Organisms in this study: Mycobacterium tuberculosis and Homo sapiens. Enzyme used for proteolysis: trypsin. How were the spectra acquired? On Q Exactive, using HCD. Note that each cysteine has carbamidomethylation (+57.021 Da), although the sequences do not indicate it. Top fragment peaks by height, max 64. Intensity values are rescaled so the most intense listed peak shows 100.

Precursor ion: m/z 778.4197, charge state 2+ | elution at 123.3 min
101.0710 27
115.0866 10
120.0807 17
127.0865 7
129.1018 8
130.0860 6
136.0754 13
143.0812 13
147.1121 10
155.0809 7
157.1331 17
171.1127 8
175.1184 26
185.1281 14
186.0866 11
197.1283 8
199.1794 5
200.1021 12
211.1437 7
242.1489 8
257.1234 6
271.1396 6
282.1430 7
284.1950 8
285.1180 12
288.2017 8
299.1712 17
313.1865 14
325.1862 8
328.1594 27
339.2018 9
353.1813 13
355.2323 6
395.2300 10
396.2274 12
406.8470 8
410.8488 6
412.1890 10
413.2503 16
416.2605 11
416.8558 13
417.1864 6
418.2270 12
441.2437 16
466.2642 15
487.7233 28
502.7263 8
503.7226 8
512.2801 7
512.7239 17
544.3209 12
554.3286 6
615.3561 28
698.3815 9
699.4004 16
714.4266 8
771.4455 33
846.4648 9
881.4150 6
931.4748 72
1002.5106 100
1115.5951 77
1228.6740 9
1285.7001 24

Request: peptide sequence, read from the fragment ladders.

The uncharged mass of the precursor at m/z 778.4197 (2+) is 1554.825 Da.

y ions, from the C-terminus, starting at water plus a proton (19.018):
y1 175.1184: +156.1006 = R
y2 288.2017: +113.0833 = L/I
y 416.2605: +128.0588 = perhaps Q, or A + G (order unknown)
y 544.3209: +128.0604 = Q
y 615.3561: +71.0352 = A
y 714.4266: +99.0705 = V
y 771.4455: +57.0189 = G
y 931.4748: +160.0293 = C(+57.02)
y 1002.5106: +71.0358 = A
y 1115.5951: +113.0845 = L/I
y 1228.6740: +113.0789 = L/I
y 1285.7001: +57.0261 = G
Gap from the last y ion to MH+: 270.13 = perhaps N + R (order unknown)

b series, N-terminal residue first, counted from a proton (1.007):
b2 143.0812: +142.0739 = possibly A + A
b3 271.1396: +128.0584 = Q
b4 328.1594: +57.0198 = G
b5 441.2437: +113.0843 = L/I
b6 554.3286: +113.0849 = L/I

Result: <gap 142.0739>QGLLACGVAQ<gap 128.0588>LR, incomplete where a mass is shown. Leu and Ile weigh the same, so both are written L.

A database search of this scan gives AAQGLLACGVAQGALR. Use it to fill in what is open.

AA weighs 142.074, for the gap of 142.0739.
GA weighs 128.059, for the gap of 128.0588.
Peptide mass: 1554.830 Da (calculated).

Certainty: very strong
What each peak is:
- 101.0710: imm(Q)
- 115.0866: a2
- 143.0812: b2
- 157.1331: internal LA-CO
- 171.1127: internal GL
- 175.1184: y1
- 185.1281: internal LA
- 186.0866: internal QG
- 200.1021: internal AQ
- 242.1489: internal GAL
- 257.1234: internal AQG
- 271.1396: b3
- 284.1950: internal GLL
- 288.2017: y2
- 299.1712: internal QGL
- 328.1594: b4
- 355.2323: internal GLLA
- 413.2503: a5
- 416.2605: y4
- 441.2437: b5
- 544.3209: y5
- 554.3286: b6
- 615.3561: y6
- 714.4266: y7
- 771.4455: y8
- 931.4748: y9
- 1002.5106: y10
- 1115.5951: y11
- 1228.6740: y12
- 1285.7001: y13